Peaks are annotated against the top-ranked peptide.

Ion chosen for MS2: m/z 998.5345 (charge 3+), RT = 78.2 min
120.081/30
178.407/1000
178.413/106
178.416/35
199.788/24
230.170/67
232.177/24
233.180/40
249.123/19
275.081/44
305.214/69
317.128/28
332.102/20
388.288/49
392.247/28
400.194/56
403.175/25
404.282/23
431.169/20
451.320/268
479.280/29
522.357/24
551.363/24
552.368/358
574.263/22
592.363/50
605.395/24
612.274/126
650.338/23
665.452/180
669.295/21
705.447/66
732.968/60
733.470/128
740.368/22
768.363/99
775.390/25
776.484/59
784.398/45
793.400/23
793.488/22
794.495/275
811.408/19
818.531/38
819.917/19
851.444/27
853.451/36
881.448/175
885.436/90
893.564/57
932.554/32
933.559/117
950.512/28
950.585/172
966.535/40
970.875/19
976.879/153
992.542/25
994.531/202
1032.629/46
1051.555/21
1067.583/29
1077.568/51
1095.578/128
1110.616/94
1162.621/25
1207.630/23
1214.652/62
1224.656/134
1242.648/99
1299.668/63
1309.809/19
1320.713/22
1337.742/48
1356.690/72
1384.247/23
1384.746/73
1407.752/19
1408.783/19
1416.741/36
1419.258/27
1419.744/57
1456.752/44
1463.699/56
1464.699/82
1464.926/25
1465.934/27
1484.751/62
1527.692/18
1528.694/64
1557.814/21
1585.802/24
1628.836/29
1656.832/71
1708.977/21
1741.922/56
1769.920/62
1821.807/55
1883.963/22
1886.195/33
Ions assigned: y1+ +K[TMTpro] = 451.320, y2+ +T = 552.368, y3+ +L = 665.452, y4+ +E = 794.495, y5+ +V = 893.564, y6+ +G = 950.585, y7+ +C[Carbamidomethyl] = 1110.616, y8+ +N = 1224.656, y9+ +L = 1337.742, y10+ +A = 1408.783, b3+ +NER = 400.194, b5+ +PD = 612.274, b6+ +G = 669.295, b7+ +V = 768.363, b8+ +L = 881.448, b9+ +L = 994.531, b10+ +T = 1095.578, b11+ +F = 1242.648, b12+ +G = 1299.668, b12++ = 650.338, b13+ +G = 1356.690, b14+ +Q = 1484.751, b15+ +T = 1585.802, b15++ = 793.400, b16+ +A = 1656.832, b17+ +L = 1769.920, b18+ +N = 1883.963, y4-H2O+ = 776.484, y6-NH3+ = 933.559, y8-NH3+ = 1207.630, y9-NH3+ = 1320.713, b10-H2O+ = 1077.568, b15-H2O++ = 784.398, b16-H2O++ = 819.917, a7+ = 740.368, a8+ = 853.451, a9+ = 966.535, a10+ = 1067.583, a11+ = 1214.652, a14+ = 1456.752, a16+ = 1628.836, a17+ = 1741.922, internal TF = 249.123, internal NC[Carbamidomethyl] = 275.081, internal C[Carbamidomethyl]GV = 317.128, internal NC[Carbamidomethyl]G = 332.102, internal NC[Carbamidomethyl]GV = 431.169, immonium F = 120.081, whole tag = 305.214
Shortlist:
1. NERPDGVLLTFGGQTALNC[Carbamidomethyl]GVELTK[TMTpro] (strong, 90%)
PTMs: carbamidomethylation on C19 and a TMTpro tag on K25
Molecular formula: C123[13C]7H214N34[15N]2O42S
Precursor error: +6.8 ppm
Share of listed intensity explained: 55%
Source protein: Multifunctional protein CAD (CAD, P27708)
Location: 466-490
Protein's organism: Homo sapiens
Precursor neutral mass: 2992.582 Da
Residues the ladder does not order: N1-R3, P4-D5

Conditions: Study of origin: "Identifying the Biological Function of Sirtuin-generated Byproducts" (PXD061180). Taxonomy: Homo sapiens. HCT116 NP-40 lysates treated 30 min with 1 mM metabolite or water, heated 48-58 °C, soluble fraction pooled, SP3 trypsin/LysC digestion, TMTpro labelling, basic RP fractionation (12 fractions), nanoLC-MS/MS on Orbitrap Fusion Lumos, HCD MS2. The sample: strain: HCT116; material: cell lysate; extract: soluble fraction after 48-58 °C heat gradient; multiplexed treatments: water control, O-acetyl-ADP-ribose, ADP-ribose, nicotinamide, NAD, AMP (1 mM each). The peptides come from proteins digested with trypsin. Fragment spectra were generated by HCD and measured on Orbitrap Fusion Lumos.